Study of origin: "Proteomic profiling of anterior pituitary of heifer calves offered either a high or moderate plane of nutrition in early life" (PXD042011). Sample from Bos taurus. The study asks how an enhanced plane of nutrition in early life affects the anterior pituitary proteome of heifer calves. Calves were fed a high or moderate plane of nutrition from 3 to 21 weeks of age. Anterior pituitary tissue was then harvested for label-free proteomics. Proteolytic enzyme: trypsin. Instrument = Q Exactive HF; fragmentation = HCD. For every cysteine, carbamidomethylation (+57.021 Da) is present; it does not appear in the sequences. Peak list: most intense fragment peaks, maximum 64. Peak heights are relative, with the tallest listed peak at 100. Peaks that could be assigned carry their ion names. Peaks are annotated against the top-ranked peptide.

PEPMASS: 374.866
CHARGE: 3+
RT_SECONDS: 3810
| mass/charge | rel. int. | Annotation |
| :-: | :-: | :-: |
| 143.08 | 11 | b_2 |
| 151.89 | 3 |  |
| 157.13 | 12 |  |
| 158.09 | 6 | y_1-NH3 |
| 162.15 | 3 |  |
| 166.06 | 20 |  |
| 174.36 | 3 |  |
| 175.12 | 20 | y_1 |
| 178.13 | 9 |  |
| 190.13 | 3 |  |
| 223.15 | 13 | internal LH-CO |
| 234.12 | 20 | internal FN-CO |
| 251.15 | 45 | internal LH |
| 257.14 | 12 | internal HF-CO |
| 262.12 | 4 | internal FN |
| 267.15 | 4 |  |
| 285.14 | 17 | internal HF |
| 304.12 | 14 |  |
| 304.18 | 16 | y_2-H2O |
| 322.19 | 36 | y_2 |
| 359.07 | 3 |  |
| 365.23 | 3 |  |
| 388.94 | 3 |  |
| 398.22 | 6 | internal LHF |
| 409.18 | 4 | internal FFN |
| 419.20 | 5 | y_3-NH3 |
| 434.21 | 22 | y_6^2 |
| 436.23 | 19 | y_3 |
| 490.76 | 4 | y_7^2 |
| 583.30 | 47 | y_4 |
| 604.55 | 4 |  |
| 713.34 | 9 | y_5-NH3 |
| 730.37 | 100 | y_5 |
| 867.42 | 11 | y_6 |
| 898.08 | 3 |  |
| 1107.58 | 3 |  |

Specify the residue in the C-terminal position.
R = arginine.

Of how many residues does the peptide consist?
Residues: 9.

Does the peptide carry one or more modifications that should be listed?
Nope.

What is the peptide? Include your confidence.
{"AALHFFNFR": "secure, 99%"}